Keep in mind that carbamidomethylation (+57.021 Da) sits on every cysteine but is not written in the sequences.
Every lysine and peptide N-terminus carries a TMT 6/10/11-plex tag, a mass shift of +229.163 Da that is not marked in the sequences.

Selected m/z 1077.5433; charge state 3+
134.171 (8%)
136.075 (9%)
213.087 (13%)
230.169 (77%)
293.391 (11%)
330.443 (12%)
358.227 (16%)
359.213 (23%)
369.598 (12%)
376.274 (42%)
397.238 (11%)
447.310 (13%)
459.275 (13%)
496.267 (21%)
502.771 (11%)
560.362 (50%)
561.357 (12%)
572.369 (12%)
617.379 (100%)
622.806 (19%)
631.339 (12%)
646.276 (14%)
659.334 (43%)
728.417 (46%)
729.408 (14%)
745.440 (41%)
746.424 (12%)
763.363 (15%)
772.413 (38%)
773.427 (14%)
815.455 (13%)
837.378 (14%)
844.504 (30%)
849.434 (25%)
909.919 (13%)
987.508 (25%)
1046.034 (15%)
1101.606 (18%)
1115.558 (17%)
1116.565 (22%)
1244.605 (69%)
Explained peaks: 376.274 = y1+, 560.362 = y3+, 617.379 = y4+, 745.440 = y5+, 844.504 = y6+, 1101.606 = y8+, 359.213 = b1+, 496.267 = b2+, 659.334 = b3+, 772.413 = b4+, 987.508 = b7+, 1115.558 = b8+, 1244.605 = b9+, 622.806 = b9++, 909.919 = b15++, 728.417 = y5-NH3+, 763.363 = b12-H2O++, 631.339 = a3+, 213.087 = internal-PD, 136.075 = imm. Y, 230.169 = tag ion, 1116.565 = b8+ M+1
Peptide matches:
#1 EHYLSGAQEPDSM[Oxidation]AGVIVEQVQGPSK, probability 0.90
Elemental formula: C134[13C]8H226N34[15N]2O47S; Calculated monoisotopic mass: 3229.6331 Da; Precursor mass error: -7.7 ppm; Share of listed intensity explained: 75%; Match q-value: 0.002; From protein: Plexin-A3 (Plxna3, P70208); Residues: 140-165; Species: Mus musculus; Order not shown by the fragments: S5-A7, P10-G15, V16-V18, E19-Q20, P24-S25

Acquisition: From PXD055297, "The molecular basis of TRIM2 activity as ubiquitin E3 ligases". Organisms in this study: Homo sapiens and Mus musculus. Sample details: method: TMT isobaric labelling, high pH reversed-phase fractionation, nanoLC-MS/MS DDA; fraction: fraction 10. Proteolysis: trypsin. Note that fragmentation was by HCD.